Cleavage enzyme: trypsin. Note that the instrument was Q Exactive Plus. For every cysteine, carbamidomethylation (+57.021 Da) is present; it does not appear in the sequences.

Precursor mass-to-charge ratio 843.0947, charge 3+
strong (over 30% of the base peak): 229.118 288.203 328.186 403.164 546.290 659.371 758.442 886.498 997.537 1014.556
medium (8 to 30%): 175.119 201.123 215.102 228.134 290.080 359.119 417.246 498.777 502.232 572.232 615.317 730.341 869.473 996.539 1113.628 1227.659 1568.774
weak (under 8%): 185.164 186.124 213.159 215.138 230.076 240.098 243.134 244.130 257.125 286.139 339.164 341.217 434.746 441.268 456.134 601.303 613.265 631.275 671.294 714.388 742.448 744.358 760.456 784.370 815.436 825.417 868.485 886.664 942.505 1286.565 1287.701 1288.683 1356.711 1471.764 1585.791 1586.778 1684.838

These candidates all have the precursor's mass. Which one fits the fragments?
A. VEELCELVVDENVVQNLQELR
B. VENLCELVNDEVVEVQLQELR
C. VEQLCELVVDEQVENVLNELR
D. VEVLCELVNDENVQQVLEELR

D, namely VEVLCELVNDENVQQVLEELR. How many b and y ions does each candidate match? 5 for A, 6 for B, 4 for C and 19 for D.

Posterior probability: 99%
What each peak is: 175.119 (y1) | 185.164 (int(VL-CO)) | 201.123 (a2) | 213.159 (int(VL)) | 215.138 (int(EL-CO)) | 228.134 (int(VQ)) | 229.118 (b2) | 230.076 (int(ND)) | 243.134 (int(EL)) | 257.125 (int(QQ)) | 288.203 (y2) | 290.080 (int(CE)) | 328.186 (b3) | 341.217 (int(QVL)) | 359.119 (int(NDE)) | 403.164 (int(LCE)) | 417.246 (y3) | 434.746 (y7-H2O++) | 441.268 (b4) | 498.777 (y8-H2O++) | 502.232 (int(EVLC)) | 546.290 (y4) | 601.303 (b5) | 659.371 (y5) | 730.341 (b6) | 758.442 (y6) | 825.417 (b7-H2O) | 868.485 (y7-H2O) | 869.473 (y7-NH3) | 886.498 (y7) | 942.505 (b8) | 996.539 (y8-H2O) | 997.537 (y8-NH3) | 1014.556 (y8) | 1113.628 (y9) | 1227.659 (y10) | 1356.711 (y11) | 1568.774 (y13-NH3) | 1585.791 (y13) | 1684.838 (y14)